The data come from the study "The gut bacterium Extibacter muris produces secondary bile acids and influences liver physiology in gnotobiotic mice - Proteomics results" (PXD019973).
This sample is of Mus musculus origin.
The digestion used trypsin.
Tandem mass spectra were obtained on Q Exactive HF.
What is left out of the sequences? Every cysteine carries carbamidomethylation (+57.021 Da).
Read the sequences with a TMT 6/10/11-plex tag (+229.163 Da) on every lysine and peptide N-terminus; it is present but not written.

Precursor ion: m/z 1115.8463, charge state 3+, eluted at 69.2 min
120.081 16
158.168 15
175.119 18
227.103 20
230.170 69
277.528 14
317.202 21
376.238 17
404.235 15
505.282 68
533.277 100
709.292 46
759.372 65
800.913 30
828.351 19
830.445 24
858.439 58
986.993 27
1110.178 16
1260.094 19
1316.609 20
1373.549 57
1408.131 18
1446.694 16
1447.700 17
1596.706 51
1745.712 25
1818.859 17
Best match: SSEPEVFVRPQDSIGDEASEEMSSSSSSR (90%)
Mods: only the fixed ones; Molecular formula: C133[13C]4H218N37[15N]O57S; Calculated mass: 3344.5153 Da; Share of listed intensity explained: 76%; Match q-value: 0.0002; Species: Mus musculus; Measured neutral mass: 3344.517 Da
Peak annotations:
120.081 → Imm-F
175.119 → y1
227.103 → int. EP
230.170 → cleaved tag
317.202 → b1
376.238 → a2
404.235 → b2
505.282 → a3
533.277 → b3
759.372 → b5
800.913 → b12^2
828.351 → y8
830.445 → a6
858.439 → b6
986.993 → b16^2
1110.178 → parent-NH3^3
1316.609 → b22-NH3^2
1373.549 → y13
1745.712 → y17